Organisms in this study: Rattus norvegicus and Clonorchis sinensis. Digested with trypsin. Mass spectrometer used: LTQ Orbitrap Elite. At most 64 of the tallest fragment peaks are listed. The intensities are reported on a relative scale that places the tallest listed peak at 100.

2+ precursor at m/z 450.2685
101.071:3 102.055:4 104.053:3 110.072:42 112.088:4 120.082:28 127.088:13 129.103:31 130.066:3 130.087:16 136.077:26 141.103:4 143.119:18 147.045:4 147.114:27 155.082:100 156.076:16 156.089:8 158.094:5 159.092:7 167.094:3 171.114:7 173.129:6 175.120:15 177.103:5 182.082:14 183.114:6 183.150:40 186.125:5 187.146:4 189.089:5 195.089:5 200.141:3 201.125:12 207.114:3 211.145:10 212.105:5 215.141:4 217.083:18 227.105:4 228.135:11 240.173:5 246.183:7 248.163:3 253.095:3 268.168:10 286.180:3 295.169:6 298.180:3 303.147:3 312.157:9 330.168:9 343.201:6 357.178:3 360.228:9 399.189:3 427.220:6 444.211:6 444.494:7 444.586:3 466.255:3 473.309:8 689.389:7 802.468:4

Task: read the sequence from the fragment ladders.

In neutral form, the 2+ precursor at m/z 450.2685 has a mass of 898.522 Da.

y ions in order from the C-terminus, measured from water plus a proton (19.018):
y1 147.114: +128.096 = K
y2 246.183: +99.069 = V
y3 360.228: +114.045 = N
y4 473.309: +113.081 = L/I
y6 689.389: +216.080 = a gap that may be D + T, or E + S (this step gives no order)
y7 802.468: +113.079 = L/I
Between the last y ion and the whole peptide (MH+): 97.06 = P

b ions: N-terminus first, starting mass one proton (1.007):
b2 211.145: +210.138 = a gap that may be L/I + P (this step gives no order)
b3 298.180: +87.035 = S
b4 427.220: +129.040 = E

Match = PLSELNVK, mass (calc.) = 898.512 Da. Caveat: nothing in these steps tells L from I.

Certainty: high
Peak assignments: 183.150 [a2] | 129.103 [y1-H2O] | 147.114 [y1] | 130.087 [y1-NH3] | 211.145 [b2] | 330.168 [LSE internal] | 360.228 [y3] | 312.157 [LSE-H2O internal] | 473.309 [y4] | 246.183 [y2] | 689.389 [y6] | 444.211 [SELN internal] | 427.220 [b4] | 343.201 [y3-NH3] | 802.468 [y7] | 102.055 [immonium E] | 357.178 [ELN internal] | 298.180 [b3]